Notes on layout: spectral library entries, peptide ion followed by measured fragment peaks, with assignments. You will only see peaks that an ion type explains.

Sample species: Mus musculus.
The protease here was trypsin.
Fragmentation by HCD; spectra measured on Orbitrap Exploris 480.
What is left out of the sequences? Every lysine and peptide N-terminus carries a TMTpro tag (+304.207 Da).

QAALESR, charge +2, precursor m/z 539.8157
158.093	18	y1-NH3
175.120	51	y1
245.126	17	y2-NH3
262.153	100	y2
305.216	7	cleaved tag
374.169	5	y3-NH3
405.281	6	a1
433.275	20	b1
504.313	26	b2
530.811	5	prec-H2O++
547.355	6	a3
575.318	10	y5
575.351	45	b3
646.355	17	y6
688.435	25	b4
817.479	27	b5
Assignment confidence: 0.99

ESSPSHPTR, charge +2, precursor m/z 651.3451
175.120	78	y1
356.196	65	y3-NH3
373.222	59	y3
434.258	24	b1
510.281	26	y4
521.293	21	b2
608.327	37	b3
677.341	21	y6-NH3
694.368	44	y6
774.400	22	b5-H2O
792.414	58	b5
868.433	100	y8
901.480	27	a6
929.473	49	b6
Assignment confidence: 0.99

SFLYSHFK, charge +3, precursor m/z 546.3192
120.081	14	imm F
136.076	86	imm Y
197.104	14	int(SH-CO)
225.099	16	int(SH)
257.141	11	int(HF-CO)
285.136	8	int(HF)
305.216	15	cleaved tag
368.229	23	y3++
388.163	4	int(YSH)
392.248	31	b1
411.745	6	y4++
451.322	69	y1
511.322	13	a2
521.307	7	b2-H2O
539.318	79	b2
598.392	99	y2
624.407	19	a3
652.402	100	b3
735.451	19	y3
787.472	14	a4
815.467	44	b4
822.483	21	y4
874.507	8	a5
884.488	24	b5-H2O
902.499	39	b5
985.544	4	y5
Assignment confidence: 0.99

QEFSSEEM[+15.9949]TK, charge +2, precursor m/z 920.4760
305.216	20	cleaved tag
405.281	19	a1
433.275	37	b1
451.323	51	y1
534.323	12	a2
562.319	34	b2
635.407	12	y3-CH4SO
681.392	9	a3
709.390	20	b3
764.451	16	y4-CH4SO
796.422	14	b4
865.442	9	b5-H2O
883.452	13	b5
888.475	100	prec-CH4SO++
980.532	10	y6-CH4SO
1012.495	24	b6
1067.563	16	y7-CH4SO
1113.547	14	y7-H2O
1141.541	32	b7
1214.631	12	y8-CH4SO
1343.667	9	y9-CH4SO
Assignment confidence: 0.99